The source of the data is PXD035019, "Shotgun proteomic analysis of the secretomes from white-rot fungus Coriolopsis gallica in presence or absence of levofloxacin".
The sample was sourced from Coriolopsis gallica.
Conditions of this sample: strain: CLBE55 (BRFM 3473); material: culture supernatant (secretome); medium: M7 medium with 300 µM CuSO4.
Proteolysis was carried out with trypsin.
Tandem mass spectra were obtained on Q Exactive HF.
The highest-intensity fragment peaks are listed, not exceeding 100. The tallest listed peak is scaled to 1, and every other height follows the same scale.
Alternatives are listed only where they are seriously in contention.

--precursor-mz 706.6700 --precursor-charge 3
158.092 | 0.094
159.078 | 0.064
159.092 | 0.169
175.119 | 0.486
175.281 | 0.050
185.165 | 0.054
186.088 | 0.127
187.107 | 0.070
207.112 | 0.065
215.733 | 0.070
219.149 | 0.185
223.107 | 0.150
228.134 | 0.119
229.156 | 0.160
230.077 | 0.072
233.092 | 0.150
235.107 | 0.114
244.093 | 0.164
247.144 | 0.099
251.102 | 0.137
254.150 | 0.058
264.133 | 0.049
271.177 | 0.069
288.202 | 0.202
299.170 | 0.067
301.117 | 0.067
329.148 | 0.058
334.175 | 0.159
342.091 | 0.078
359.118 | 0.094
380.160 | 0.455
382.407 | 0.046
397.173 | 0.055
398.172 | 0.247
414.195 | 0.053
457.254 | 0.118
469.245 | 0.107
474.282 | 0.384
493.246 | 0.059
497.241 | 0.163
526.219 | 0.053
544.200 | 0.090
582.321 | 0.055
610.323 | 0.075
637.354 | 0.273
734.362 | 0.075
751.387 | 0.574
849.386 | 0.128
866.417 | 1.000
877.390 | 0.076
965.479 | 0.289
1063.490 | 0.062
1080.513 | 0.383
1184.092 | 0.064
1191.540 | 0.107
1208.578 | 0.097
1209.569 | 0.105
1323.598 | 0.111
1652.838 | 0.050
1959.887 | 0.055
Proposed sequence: YSFVLNADQDVDNYWIR
Confidence: 99%
Modifications: none
Calculated mass: 2116.9854 Da
Precursor mass error: +1.3 ppm
Intensity explained: 87%
Bond coverage: 14 of 16
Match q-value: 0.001
Residues whose order the peaks leave open: Y1-S2, N6-A7
Fragment ions:
175.119  y1
288.202  y2
474.282  y3
637.354  y4
751.387  y5
866.417  y6
965.479  y7
1080.513  y8
1208.578  y9
1323.598  y10
251.102  b2
398.172  b3
497.241  b4
610.323  b5
158.092  y1-NH3
271.177  y2-NH3
457.254  y3-NH3
734.362  y5-NH3
849.386  y6-NH3
1063.490  y8-NH3
1191.540  y9-NH3
233.092  b2-H2O
380.160  b3-H2O
223.107  a2
469.245  a4
582.321  a5
186.088  NA internal
207.112  SF-CO internal
219.149  FV-CO internal
228.134  LN internal
230.077  DN internal
235.107  SF internal
244.093  DQ internal
247.144  FV internal
299.170  LNA internal
301.117  NAD internal
329.148  VDN internal
334.175  SFV internal
359.118  DQD internal
414.195  LNAD internal
159.092  immonium W
1209.569  y9+i